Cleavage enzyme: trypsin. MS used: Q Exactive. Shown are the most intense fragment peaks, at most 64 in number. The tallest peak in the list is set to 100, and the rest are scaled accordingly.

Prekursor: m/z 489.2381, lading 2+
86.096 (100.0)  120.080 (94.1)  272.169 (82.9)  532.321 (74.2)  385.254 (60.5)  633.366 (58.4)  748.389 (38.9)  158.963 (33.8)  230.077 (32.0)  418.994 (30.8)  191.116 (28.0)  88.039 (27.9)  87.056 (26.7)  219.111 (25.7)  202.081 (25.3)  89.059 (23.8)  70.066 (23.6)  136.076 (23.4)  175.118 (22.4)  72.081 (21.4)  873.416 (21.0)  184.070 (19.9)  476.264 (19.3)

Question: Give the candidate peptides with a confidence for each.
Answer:
* NDDTFLPR, 99%

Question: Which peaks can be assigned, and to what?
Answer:
- 175.118: y1
- 272.169: y2
- 385.254: y3
- 532.321: y4
- 633.366: y5
- 748.389: y6
- 230.077: b2
- 87.056: a1
- 202.081: a2
- 70.066: immonium P
- 86.096: immonium L/I
- 88.039: immonium D
- 120.080: immonium F

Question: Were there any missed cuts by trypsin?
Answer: No, none.

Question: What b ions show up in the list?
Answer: b2.

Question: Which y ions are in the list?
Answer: y1, y2, y3, y4, y5 and y6.